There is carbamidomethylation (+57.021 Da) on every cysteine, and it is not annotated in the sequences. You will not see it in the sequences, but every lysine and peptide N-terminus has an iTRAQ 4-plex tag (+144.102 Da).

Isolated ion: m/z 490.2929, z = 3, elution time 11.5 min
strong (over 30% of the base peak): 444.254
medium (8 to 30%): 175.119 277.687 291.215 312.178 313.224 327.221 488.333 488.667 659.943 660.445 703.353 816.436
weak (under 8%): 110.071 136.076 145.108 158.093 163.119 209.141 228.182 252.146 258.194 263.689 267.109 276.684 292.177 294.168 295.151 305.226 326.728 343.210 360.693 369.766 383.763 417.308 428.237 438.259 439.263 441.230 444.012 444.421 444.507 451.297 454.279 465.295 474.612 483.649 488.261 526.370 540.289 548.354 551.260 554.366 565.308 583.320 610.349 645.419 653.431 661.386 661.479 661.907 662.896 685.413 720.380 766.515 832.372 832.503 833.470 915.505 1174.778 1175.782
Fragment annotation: 110.071 = immonium H; 136.076 = immonium Y; 145.108 = intact tag; 158.093 = y1-NH3; 175.119 = y1; 277.687 = b2^2; 294.168 = y2-H2O; 295.151 = y2-NH3; 312.178 = y2; 327.221 = b3^2; 383.763 = b4^2; 417.308 = b1; 465.295 = b5^2; 526.370 = a2; 540.289 = y4; 554.366 = b2; 653.431 = b3; 703.353 = y5; 766.515 = b4; 816.436 = y6; 915.505 = y7
Assignment: KHVLYVEHR
Confidence: 0.99
Calculated mass: 1467.8554 Da | Explained intensity: 27% | Backbone bonds with an ion: 7 of 8 | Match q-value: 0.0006 | Taxon: Homo sapiens | Order not shown by the fragments: V6-E7

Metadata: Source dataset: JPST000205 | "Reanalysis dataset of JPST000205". Sample organism: Homo sapiens. Sample conditions: strain: HCT116; material: cells; health: colorectal cancer; itraq mix: metastatic clone (116, 117) vs non-metastatic parent clone (114, 115). The proteins were cleaved with trypsin. Mass spectrometer: LTQ Orbitrap Velos.